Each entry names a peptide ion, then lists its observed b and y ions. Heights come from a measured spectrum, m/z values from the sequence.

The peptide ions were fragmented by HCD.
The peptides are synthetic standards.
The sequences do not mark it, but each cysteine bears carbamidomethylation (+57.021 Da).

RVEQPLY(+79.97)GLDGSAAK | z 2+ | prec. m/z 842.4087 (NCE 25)
(147.113, 2700) <y1>
(218.150, 3000) <y2>
(256.177, 900) <b2>
(289.187, 2000) <y3>
(385.219, 5298) <b3>
(433.241, 10000) <y5>
(513.278, 7100) <b4>
(548.267, 800) <y6>
(654.803, 800) <b11++>
(718.373, 900) <y8>
(723.415, 1000) <b6>
(733.837, 600) <b13++>
(966.444, 2400) <b7>
(1136.550, 2000) <b9>
(1171.539, 4900) <y11>
(1251.577, 9600) <b10>
(1299.598, 1100) <y12>
(1466.667, 1899) <b13>
(1537.705, 3201) <b14>

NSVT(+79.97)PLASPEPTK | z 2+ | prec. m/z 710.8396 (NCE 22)
(147.113, 600) <y1>
(202.082, 1700) <b2>
(301.151, 2000) <b3>
(345.213, 2100) <y3>
(470.261, 400) <y9++>
(482.165, 2000) <b4>
(571.309, 2300) <y5>
(610.302, 1899) <y11++>
(653.818, 1700) <y12++>
(658.341, 4600) <y6>
(692.302, 1000) <b6>
(729.378, 1801) <y7>
(763.339, 900) <b7>
(842.462, 600) <y8>
(939.515, 10000) <y9>
(1076.466, 800) <b10>
(1120.529, 3999) <y10>
(1219.597, 1200) <y11>

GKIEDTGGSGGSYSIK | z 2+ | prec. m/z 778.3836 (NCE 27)
(147.113, 2500) <y1>
(186.124, 8901) <b2>
(260.197, 1100) <y2>
(299.208, 5400) <b3>
(347.229, 1899) <y3>
(428.250, 3301) <b4>
(510.292, 800) <y4>
(543.277, 5298) <b5>
(597.324, 500) <y5>
(644.325, 1700) <b6>
(648.789, 800) <b14++>
(654.346, 800) <y6>
(685.825, 1300) <y14++>
(701.346, 1000) <b7>
(705.331, 300) <b15++>
(711.367, 1700) <y7>
(749.873, 1300) <y15++>
(758.368, 500) <b8>
(798.399, 1700) <y8>
(845.400, 700) <b9>
(855.421, 2700) <y9>
(902.421, 300) <b10>
(912.442, 7300) <y10>
(959.443, 300) <b11>
(1013.490, 7998) <y11>
(1046.475, 700) <b12>
(1128.517, 7402) <y12>
(1209.538, 800) <b13>
(1257.559, 10000) <y13>
(1296.570, 1500) <b14>
(1370.643, 6602) <y14>
(1409.654, 1700) <b15>

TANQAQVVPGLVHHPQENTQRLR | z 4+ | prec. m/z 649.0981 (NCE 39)
(173.092, 2391) <b2>
(175.119, 2283) <y1>
(287.135, 978) <b3>
(288.203, 435) <y2>
(381.207, 326) <y9+++>
(394.230, 652) <y6++>
(415.194, 652) <b4>
(426.894, 217) <y10+++>
(444.304, 217) <y3>
(472.580, 544) <y11+++>
(486.231, 652) <b5>
(505.603, 326) <y12+++>
(522.781, 217) <y8++>
(543.297, 326) <y13+++>
(562.305, 870) <y14+++>
(571.307, 6738) <y9++>
(594.655, 4021) <y15+++>
(614.289, 217) <b6>
(627.678, 326) <y16+++>
(639.837, 4456) <y10++>
(673.410, 217) <y5>
(708.366, 4565) <y11++>
(713.358, 326) <b7>
(757.900, 1631) <y12++>
(787.453, 544) <y6>
(814.442, 652) <y13++>
(839.445, 109) <b16++>
(842.953, 1848) <y14++>
(891.480, 10000) <y15++>
(941.014, 1631) <y16++>
(990.548, 870) <y17++>
(1141.607, 2065) <y9>
(1278.666, 435) <y10>
(1415.725, 217) <y11>

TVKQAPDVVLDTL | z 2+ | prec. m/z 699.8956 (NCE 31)
(132.102, 1500) <y1>
(201.123, 2800) <b2>
(233.150, 10000) <y2>
(329.218, 500) <b3>
(348.177, 1400) <y3>
(370.701, 1400) <b7++>
(420.235, 6299) <b8++>
(457.277, 2000) <b4>
(461.261, 1100) <y4>
(469.769, 2400) <b9++>
(528.314, 4600) <b5>
(560.329, 500) <y5>
(583.824, 700) <b11++>
(625.367, 500) <b6>
(634.348, 800) <b12++>
(740.394, 4399) <b7>
(839.462, 9902) <b8>
(871.477, 900) <y8>
(938.531, 7500) <b9>
(1051.615, 2100) <b10>
(1166.642, 2700) <b11>
(1198.668, 1400) <y11>

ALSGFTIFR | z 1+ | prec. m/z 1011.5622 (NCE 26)
(175.119, 10000) <y1>
(322.187, 1899) <y2>
(435.271, 1600) <y3>
(536.319, 1400) <y4>
(577.298, 5200) <b6>
(690.382, 3501) <b7>
(740.409, 1899) <y6>
(827.441, 2000) <y7>
(837.451, 2000) <b8>

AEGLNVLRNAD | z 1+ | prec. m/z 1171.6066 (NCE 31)
(258.108, 600) <b3>
(371.193, 400) <b4>
(475.226, 1000) <y4>
(485.235, 1100) <b5>
(584.304, 2300) <b6>
(588.310, 600) <y5>
(687.378, 900) <y6>
(697.388, 700) <b7>
(801.421, 400) <y7>
(853.489, 3201) <b8>
(967.532, 1700) <b9>
(971.527, 10000) <y9>
(1038.569, 3701) <b10>

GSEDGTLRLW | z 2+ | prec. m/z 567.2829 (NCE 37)
(145.061, 1801) <b2>
(205.097, 1801) <y1>
(274.103, 700) <b3>
(318.181, 800) <y2>
(389.130, 200) <b4>
(474.282, 3000) <y3>
(587.366, 4500) <y4>
(688.414, 2400) <y5>
(745.436, 10000) <y6>
(816.385, 1500) <b8>
(860.462, 8599) <y7>
(929.469, 300) <b9>
(989.505, 1700) <y8>